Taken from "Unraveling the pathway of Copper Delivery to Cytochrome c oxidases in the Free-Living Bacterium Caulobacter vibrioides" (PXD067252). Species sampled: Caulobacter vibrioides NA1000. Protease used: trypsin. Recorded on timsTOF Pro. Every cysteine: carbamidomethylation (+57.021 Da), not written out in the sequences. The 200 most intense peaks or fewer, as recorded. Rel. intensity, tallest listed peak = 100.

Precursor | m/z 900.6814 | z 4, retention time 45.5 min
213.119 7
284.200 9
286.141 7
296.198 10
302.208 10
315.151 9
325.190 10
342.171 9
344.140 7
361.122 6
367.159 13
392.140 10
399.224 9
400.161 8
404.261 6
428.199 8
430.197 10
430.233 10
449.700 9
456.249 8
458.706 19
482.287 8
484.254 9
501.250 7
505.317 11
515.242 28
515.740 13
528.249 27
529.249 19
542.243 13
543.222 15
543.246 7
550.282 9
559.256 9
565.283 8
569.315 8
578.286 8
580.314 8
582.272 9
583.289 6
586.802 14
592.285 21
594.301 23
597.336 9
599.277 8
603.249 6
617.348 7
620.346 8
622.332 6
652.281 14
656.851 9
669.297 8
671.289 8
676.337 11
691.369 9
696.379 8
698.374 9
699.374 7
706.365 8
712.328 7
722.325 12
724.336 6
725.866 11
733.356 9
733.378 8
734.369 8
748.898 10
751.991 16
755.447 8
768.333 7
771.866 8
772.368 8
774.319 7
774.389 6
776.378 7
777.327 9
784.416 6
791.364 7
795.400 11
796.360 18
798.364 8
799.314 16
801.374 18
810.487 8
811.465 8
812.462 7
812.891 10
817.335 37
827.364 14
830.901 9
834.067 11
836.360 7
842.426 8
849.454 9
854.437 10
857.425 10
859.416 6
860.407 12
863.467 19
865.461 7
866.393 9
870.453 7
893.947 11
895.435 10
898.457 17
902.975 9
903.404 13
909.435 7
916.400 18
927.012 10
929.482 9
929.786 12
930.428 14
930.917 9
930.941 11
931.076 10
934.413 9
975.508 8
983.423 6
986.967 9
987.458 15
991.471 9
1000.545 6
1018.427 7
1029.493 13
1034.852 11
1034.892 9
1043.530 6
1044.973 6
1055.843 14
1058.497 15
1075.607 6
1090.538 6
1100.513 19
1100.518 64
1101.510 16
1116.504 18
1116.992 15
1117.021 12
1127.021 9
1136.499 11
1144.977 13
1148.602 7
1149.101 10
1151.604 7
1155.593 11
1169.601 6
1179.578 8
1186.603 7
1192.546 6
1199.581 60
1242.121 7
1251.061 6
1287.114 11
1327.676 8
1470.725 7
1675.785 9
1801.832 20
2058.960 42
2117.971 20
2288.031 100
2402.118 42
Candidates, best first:
  DAKGEDNSVIAVIGDGSLGAGMAYEAMNAATDTTKR, probability 90%
Modified residues: none
Elemental formula: C148H243N43O57S2
Matched intensity: 33%
Cleavages seen: 15 of 35
Protein: 1-deoxy-D-xylulose-5-phosphate synthase (dxs, B8GXC4)
Protein positions: 135-170
Neutral mass: 3598.696 Da
Order not shown by the fragments: D1-S8, G14-D15, S17-G19, A20-M22, A23-E25, A26-N28, A29-T31, T34-R36
Peak labels: 284.20 is VIA internal; 286.14 is IGD internal; 400.16 is b(8)-H2O^2; 404.26 is y(3); 430.20 is KGED internal; 449.70 is b(9)-H2O^2; 458.71 is b(9)^2; 505.32 is y(4); 515.24 is b(10)^2; 515.74 is b(10)^2+i; 542.24 is b(11)-NH3^2; 620.35 is y(5); 656.85 is b(13)^2; 676.34 is b(14)-H2O^2; 734.37 is b(15)-NH3^2; 771.87 is y(14)^2; 772.37 is y(14)^2+i; 799.31 is b(8)-H2O; 817.34 is b(8); 834.07 is y(25)^3; 863.47 is y(8); 895.44 is y(27)^3; 916.40 is b(9); 1029.49 is b(10); 1058.50 is y(21)^2; 1090.54 is y(10)-H2O; 1100.52 is b(11); 1179.58 is y(11); 1192.55 is y(24)-NH3^2; 1199.58 is b(12); 1801.83 is y(17); 2058.96 is y(20); 2288.03 is y(23)